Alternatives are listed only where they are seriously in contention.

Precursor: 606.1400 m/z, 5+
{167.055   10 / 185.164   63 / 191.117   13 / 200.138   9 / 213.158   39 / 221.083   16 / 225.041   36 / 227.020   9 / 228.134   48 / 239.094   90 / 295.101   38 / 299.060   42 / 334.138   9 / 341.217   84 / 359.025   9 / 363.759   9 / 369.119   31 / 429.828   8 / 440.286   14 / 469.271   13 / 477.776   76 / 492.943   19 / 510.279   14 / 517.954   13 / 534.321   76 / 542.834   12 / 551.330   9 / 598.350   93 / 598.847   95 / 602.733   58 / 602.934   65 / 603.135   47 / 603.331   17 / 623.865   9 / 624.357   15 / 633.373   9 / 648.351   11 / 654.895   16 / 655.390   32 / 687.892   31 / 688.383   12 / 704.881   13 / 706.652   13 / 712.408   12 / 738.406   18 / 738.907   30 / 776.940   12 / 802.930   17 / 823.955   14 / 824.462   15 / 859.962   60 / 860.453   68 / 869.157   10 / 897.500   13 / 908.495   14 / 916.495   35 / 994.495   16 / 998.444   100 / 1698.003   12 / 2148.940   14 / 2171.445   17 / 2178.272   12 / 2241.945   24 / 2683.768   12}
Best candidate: ARRVEIAASLQLNETQVKIWFQNRR [90%]
Calculated mass: 3025.6686 Da; Mass error: -1.6 ppm; Backbone bonds with an ion: 9 of 24; Source protein: Homeobox protein Hox-A1 (HOXA1, P49639); Protein positions: 257-281; Organism: Homo sapiens; Precursor neutral mass: 3025.664 Da; Residues whose order the peaks leave open: A1-S9, V17-K18, I19-R25
Ions assigned:
- 510.279: y7^2
- 623.865: y9^2
- 687.892: y10^2
- 738.406: y11^2
- 802.930: y12^2
- 859.962: y13^2
- 916.495: y14^2
- 477.776: b9^2
- 534.321: b10^2
- 598.350: b11^2
- 654.895: b12^2
- 517.954: b14^3
- 469.271: b9-NH3^2
- 602.733: parent-NH3^5
- 598.847: b11^2 M+1
- 602.934: parent-NH3^5 M+1
- 603.135: parent-NH3^5 M+2
- 603.331: parent-NH3^5 M+3
- 738.907: y11^2 M+1

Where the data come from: The sample comes from Homo sapiens. Protease used: trypsin. Fragmentation | HCD.